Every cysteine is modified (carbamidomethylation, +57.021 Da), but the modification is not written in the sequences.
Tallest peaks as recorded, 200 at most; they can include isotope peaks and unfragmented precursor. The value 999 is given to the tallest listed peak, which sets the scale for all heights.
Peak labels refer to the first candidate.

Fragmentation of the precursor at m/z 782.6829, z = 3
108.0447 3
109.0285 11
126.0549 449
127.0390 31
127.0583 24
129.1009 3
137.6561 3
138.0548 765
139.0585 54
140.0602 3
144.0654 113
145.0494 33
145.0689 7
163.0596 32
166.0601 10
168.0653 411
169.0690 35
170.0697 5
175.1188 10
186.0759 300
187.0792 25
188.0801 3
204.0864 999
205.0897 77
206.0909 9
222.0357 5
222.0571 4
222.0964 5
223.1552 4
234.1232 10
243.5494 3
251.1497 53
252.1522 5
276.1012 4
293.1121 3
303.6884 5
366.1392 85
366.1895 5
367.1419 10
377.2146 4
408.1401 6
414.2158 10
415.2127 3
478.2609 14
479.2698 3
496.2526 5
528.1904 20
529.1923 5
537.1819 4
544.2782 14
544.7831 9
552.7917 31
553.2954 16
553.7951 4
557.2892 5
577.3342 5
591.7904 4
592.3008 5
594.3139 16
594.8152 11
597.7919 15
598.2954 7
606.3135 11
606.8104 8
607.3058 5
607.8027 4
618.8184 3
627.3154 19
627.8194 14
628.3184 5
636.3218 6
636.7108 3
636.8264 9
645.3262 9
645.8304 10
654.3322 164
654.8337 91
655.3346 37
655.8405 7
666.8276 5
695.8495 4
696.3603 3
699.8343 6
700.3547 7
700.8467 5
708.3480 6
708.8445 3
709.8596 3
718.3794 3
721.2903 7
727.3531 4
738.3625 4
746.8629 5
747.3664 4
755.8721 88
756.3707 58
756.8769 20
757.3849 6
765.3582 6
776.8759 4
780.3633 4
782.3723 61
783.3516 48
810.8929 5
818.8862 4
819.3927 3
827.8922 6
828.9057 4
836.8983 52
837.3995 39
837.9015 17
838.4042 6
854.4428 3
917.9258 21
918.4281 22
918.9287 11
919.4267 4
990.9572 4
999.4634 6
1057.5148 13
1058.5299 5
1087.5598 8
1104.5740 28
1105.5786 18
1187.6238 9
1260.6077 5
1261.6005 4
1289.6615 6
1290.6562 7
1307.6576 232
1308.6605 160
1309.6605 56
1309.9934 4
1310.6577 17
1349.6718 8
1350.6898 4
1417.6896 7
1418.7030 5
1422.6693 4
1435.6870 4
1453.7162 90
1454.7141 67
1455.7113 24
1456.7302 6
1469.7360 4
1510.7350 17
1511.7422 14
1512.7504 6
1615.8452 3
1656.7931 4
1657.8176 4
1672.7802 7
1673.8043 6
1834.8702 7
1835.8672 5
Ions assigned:
  478.2609 y4
  251.1497 b2
  414.2158 b3
  627.3154 b5
  138.0548 HexNAc fragment oxonium
  144.0654 HexNAc fragment oxonium
  168.0653 HexNAc-2H2O oxonium
  186.0759 HexNAc-H2O oxonium
  204.0864 HexNAc oxonium
  366.1392 HexHexNAc oxonium
  528.1904 Hex2HexNAc oxonium
  552.7917 Y0++
  654.3322 Y1++
  755.8721 Y2++
  836.8983 Y3++
  917.9258 Y4++
  1104.5740 Y0
  1307.6576 Y1
  1453.7162 Y1+Fuc
  1510.7350 Y2
  139.0585 HexNAc fragment oxonium iso1
  140.0602 HexNAc fragment oxonium iso2
  145.0689 HexNAc fragment oxonium iso1
  169.0690 HexNAc-2H2O oxonium iso1
  187.0792 HexNAc-H2O oxonium iso1
  188.0801 HexNAc-H2O oxonium iso2
  205.0897 HexNAc oxonium iso1
  206.0909 HexNAc oxonium iso2
  252.1522 b2 iso1
  367.1419 HexHexNAc oxonium iso1
  529.1923 Hex2HexNAc oxonium iso1
  553.2954 Y0++ iso1
  553.7951 Y0++ iso2
  628.3184 b5 iso1
  654.8337 Y1++ iso1
  655.3346 Y1++ iso2
  655.8405 Y1++ iso3
  756.3707 Y2++ iso1
  756.8769 Y2++ iso2
  757.3849 Y2++ iso3
  837.3995 Y3++ iso1
  837.9015 Y3++ iso2
  838.4042 Y3++ iso3
  918.4281 Y4++ iso1
  918.9287 Y4++ iso2
  919.4267 Y4++ iso3
  1105.5786 Y0 iso1
  1308.6605 Y1 iso1
  1309.6605 Y1 iso2
  1310.6577 Y1 iso3
  1454.7141 Y1+Fuc iso1
  1455.7113 Y1+Fuc iso2
  1511.7422 Y2 iso1
  1512.7504 Y2 iso2
Best hit: LHYN(+1241.45)VTTTR (confidence 90%)
Mods: an N-glycan of composition HexNAc3Hex3Fuc1 on N4
Mass error: +0.0 ppm
Explained intensity: 78%
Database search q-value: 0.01
Source protein: Maternal embryonic leucine zipper kinase (MELK, Q14680)
Location: 559-567
Protein's organism: Homo sapiens

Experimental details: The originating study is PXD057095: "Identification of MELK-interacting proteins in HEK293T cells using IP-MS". In terms of species, the sample is from Homo sapiens. Sample details: strain: HEK293T; material: cell lysate; extract: anti-FLAG immunoprecipitate, 3×FLAG peptide eluate; time: 48 h after transfection. Protease: trypsin. Acquired on Q Exactive HF with HCD.